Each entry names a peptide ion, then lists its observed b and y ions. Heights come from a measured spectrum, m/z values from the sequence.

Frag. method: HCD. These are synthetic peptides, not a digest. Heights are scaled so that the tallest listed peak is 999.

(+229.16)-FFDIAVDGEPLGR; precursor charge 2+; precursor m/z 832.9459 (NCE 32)
175.119;190 = y1
232.140;40 = y2
377.239;340 = b1
442.277;569 = y4
524.307;110 = b2
628.341;999 = y6
639.334;679 = b3
752.418;170 = b4
823.455;240 = b5
842.437;70 = y8
913.474;100 = y9
922.524;140 = b6
1026.558;290 = y10
1037.551;390 = b7
1094.572;30 = b8
1141.585;60 = y11
1223.615;160 = b9
1288.653;80 = y12

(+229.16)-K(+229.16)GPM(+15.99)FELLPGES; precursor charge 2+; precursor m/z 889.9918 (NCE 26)
389.167;390 = y4
502.251;40 = y5
582.828;40 = b6 2+
587.428;20 = b1
639.370;230 = b7 2+
695.912;999 = b8 2+
744.438;20 = b9 2+
772.949;50 = b10 2+
837.470;170 = b11 2+
1277.733;20 = b7
1390.817;110 = b8

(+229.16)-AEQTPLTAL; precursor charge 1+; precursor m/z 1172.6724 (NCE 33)
301.207;140 = b1
304.187;30 = y3
430.250;320 = b2
514.324;130 = y5
558.308;639 = b3
659.356;999 = b4
756.409;40 = b5
869.493;250 = b6
970.541;220 = b7
1041.578;140 = b8

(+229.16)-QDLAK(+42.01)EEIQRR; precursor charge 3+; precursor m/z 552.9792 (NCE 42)
166.114;30 = y2 2+
175.119;669 = y1
230.143;30 = y3 2+
286.685;250 = y4 2+
331.220;30 = y2
351.206;200 = y5 2+
358.229;190 = b1
414.245;30 = b5 2+
415.728;30 = y6 2+
459.279;50 = y3
473.256;999 = b2
500.780;40 = y7 2+
536.299;60 = y8 2+
572.363;40 = y4
586.340;400 = b3
592.841;330 = y9 2+
650.354;80 = y10 2+
657.377;350 = b4
701.405;30 = y5
741.909;50 = b10 2+
827.482;100 = b5
830.448;30 = y6
956.525;50 = b6
1000.553;10 = y7
1071.591;10 = y8
1085.568;40 = b7

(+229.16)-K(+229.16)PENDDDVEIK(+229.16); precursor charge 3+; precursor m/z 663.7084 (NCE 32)
294.218;213 = b1 2+
376.276;319 = y1
407.265;170 = b3 2+
464.287;85 = b4 2+
489.360;255 = y2
521.800;468 = b5 2+
579.314;446 = b6 2+
587.428;213 = b1
618.402;276 = y3
636.827;999 = b7 2+
686.361;234 = b8 2+
701.849;85 = y10 2+
717.471;319 = y4
750.883;446 = b9 2+
807.425;128 = b10 2+
832.498;213 = y5
947.525;170 = y6
1062.552;42 = y7
1176.595;64 = y8
1272.647;42 = b7
1402.690;149 = y10
1500.758;42 = b9

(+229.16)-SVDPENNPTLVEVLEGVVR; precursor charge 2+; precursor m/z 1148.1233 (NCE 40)
175.119;140 = y1
274.187;30 = y2
317.202;260 = b1
373.256;10 = y3
416.271;150 = b2
430.277;230 = y4
531.298;999 = b3
559.320;30 = y5
628.350;20 = b4
672.404;40 = y6
757.393;70 = b5
771.472;120 = y7
871.436;70 = b6
900.515;60 = y8
985.479;130 = b7
999.583;70 = y9
1112.667;60 = y10
1183.579;30 = b9
1213.715;20 = y11
1296.663;30 = b10
1310.768;260 = y12
1395.732;20 = b11
1424.811;60 = y13
1524.774;10 = b12
1538.854;80 = y14
1667.896;20 = y15
1764.949;390 = y16
1879.976;10 = y17

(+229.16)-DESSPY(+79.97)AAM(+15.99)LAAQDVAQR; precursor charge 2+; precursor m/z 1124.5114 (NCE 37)
175.119;430 = y1
303.178;120 = y2
345.197;799 = b1
374.215;210 = y3
473.283;999 = y4
474.240;619 = b2
561.272;579 = b3
588.310;150 = y5
648.304;879 = b4
716.369;110 = y6
745.357;20 = b5
787.406;170 = y7
858.443;180 = y8
971.527;140 = y9
988.386;80 = b6
1059.423;100 = b7
1130.460;100 = b8
1189.599;20 = y11
1277.496;20 = b9
1390.580;10 = b10
1600.719;20 = y14